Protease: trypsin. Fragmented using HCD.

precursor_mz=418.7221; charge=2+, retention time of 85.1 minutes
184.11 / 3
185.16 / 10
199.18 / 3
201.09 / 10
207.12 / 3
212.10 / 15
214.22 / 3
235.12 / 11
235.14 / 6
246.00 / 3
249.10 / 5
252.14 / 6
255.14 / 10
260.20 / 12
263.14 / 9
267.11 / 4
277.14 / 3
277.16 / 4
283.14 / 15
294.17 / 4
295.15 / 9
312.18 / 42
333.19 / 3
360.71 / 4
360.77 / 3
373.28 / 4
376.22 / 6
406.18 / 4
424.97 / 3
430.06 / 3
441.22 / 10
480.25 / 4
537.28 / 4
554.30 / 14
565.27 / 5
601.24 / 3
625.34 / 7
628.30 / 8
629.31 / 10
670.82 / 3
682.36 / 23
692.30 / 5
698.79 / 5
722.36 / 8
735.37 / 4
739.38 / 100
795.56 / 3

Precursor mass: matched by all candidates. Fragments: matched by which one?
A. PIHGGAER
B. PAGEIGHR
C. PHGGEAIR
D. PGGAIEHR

PGGAIEHR (D). Looking at matched b and y ions, we get 1 for A, 2 for B, 2 for C and 8 for D.

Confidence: secure
Labelled peaks:
mz,ion
312.18,y2
441.22,y3
554.30,y4
625.34,y5
682.36,y6
739.38,y7
212.10,b3
283.14,b4
294.17,y2-H2O
295.15,y2-NH3
537.28,y4-NH3
722.36,y7-NH3
184.11,a3
255.14,a4
249.10,int(EH-H2O)
267.11,int(EH)